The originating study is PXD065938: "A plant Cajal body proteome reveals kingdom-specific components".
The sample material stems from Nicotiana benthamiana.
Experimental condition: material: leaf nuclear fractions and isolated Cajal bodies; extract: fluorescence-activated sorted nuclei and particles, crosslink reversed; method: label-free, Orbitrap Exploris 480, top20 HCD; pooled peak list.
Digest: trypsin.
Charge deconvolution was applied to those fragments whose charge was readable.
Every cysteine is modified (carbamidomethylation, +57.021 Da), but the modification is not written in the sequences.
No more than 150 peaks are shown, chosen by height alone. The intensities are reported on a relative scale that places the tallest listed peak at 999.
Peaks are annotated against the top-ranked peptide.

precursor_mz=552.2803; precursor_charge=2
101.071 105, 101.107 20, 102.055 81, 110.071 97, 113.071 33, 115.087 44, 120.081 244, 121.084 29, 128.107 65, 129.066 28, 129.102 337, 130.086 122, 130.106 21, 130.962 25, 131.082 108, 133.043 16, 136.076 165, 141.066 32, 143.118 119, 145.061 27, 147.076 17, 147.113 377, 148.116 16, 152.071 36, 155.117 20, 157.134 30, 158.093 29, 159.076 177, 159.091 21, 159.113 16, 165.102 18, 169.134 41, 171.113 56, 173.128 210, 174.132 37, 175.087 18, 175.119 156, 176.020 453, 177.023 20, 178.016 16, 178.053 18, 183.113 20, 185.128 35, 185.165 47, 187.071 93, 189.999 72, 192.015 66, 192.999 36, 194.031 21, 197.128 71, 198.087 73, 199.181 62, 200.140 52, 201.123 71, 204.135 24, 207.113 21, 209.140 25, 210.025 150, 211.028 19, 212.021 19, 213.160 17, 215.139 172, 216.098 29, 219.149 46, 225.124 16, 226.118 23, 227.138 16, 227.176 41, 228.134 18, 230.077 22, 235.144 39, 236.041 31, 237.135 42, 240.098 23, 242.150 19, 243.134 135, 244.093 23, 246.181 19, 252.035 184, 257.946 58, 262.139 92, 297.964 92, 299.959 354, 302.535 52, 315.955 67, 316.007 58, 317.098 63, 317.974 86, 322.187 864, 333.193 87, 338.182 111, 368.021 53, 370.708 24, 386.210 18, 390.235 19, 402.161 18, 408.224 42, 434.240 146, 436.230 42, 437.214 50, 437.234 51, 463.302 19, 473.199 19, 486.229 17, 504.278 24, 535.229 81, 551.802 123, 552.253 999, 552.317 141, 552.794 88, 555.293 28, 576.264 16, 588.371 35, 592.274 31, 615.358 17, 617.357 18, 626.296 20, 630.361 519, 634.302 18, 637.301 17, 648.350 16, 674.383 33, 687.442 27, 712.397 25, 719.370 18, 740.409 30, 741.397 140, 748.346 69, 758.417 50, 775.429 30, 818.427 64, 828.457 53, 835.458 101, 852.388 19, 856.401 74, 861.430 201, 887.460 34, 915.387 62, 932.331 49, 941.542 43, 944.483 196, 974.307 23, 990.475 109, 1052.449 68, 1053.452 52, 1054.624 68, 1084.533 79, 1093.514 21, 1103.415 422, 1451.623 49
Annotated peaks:
630.361	y5
147.113	y1
129.102	y1-H2O
944.483	y8
159.076	b2
434.240	y3
741.397	y6-NH3
130.086	y1-NH3
131.082	a2
101.071	Imm-Q
333.193	y2
102.055	Imm-E
198.087	b3-H2O
758.417	y6
887.460	y7
141.066	b2-H2O
740.409	y6-H2O
216.098	b3
370.708	y6-H2O++
130.106	y1-H2O M+1
159.091	Imm-W
101.107	Imm-K
473.199	b5
402.161	int. SGEQ
148.116	y1 M+1
Possible identities:
1. ASGEQPVTWK with an M+1 precursor, 90%
Theoretical neutral mass: 1101.5455 Da; Matched intensity: 23%; Bond coverage: 7 of 9; Precursor neutral mass: 1102.546 Da (M+1 peak); Residues the ladder does not order: A1-S2, P6-V7